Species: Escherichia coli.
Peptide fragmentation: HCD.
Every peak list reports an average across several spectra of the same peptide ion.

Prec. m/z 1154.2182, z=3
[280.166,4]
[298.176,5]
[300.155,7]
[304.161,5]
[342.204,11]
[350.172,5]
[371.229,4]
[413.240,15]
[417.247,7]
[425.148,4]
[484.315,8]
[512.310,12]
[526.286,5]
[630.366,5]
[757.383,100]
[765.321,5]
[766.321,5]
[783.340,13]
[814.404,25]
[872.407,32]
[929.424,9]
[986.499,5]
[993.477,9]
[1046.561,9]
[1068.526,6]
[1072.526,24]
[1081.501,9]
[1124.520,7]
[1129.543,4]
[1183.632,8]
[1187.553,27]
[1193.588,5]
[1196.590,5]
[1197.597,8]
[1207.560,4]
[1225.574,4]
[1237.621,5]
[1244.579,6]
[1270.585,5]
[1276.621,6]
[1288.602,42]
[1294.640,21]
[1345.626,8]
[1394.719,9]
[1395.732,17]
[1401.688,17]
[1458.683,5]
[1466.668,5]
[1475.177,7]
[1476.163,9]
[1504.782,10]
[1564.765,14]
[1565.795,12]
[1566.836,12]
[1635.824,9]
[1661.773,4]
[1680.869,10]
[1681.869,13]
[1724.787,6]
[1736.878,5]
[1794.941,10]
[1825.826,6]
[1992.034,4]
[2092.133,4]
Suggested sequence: ILDAVPAGHDFTPLMTC[Carbamidomethyl]YLTDSLDPNELERG
Conf.: 90%
PTMs: carbamidomethylation on C17
Source protein: Dihydroorotase (pyrC, P05020)
Species: Escherichia coli
Residues whose order the peaks leave open: I1-D3, P6-T12, P13-L19, S22-L23, P25-G31
Peak labels:
[280.166,4] [none]
[298.176,5] [none]
[300.155,7] [none]
[304.161,5] [none]
[342.204,11] [b3]
[350.172,5] [y6-18^2]
[371.229,4] [none]
[413.240,15] [b4]
[417.247,7] [none]
[425.148,4] [none]
[484.315,8] [a5]
[512.310,12] [b5]
[526.286,5] [none]
[630.366,5] [none]
[757.383,100] [none]
[765.321,5] [none]
[766.321,5] [none]
[783.340,13] [none]
[814.404,25] [y7]
[872.407,32] [none]
[929.424,9] [y8]
[986.499,5] [none]
[993.477,9] [none]
[1046.561,9] [none]
[1068.526,6] [none]
[1072.526,24] [none]
[1081.501,9] [none]
[1124.520,7] [none]
[1129.543,4] [y10]
[1183.632,8] [none]
[1187.553,27] [none]
[1193.588,5] [none]
[1196.590,5] [none]
[1197.597,8] [none]
[1207.560,4] [none]
[1225.574,4] [none]
[1237.621,5] [b12]
[1244.579,6] [y11]
[1270.585,5] [none]
[1276.621,6] [none]
[1288.602,42] [none]
[1294.640,21] [none]
[1345.626,8] [y12]
[1394.719,9] [none]
[1395.732,17] [none]
[1401.688,17] [none]
[1458.683,5] [none]
[1466.668,5] [y26-17^2]
[1475.177,7] [y26^2]
[1476.163,9] [none]
[1504.782,10] [none]
[1564.765,14] [none]
[1565.795,12] [none]
[1566.836,12] [none]
[1635.824,9] [none]
[1661.773,4] [none]
[1680.869,10] [none]
[1681.869,13] [none]
[1724.787,6] [none]
[1736.878,5] [none]
[1794.941,10] [none]
[1825.826,6] [none]
[1992.034,4] [none]
[2092.133,4] [none]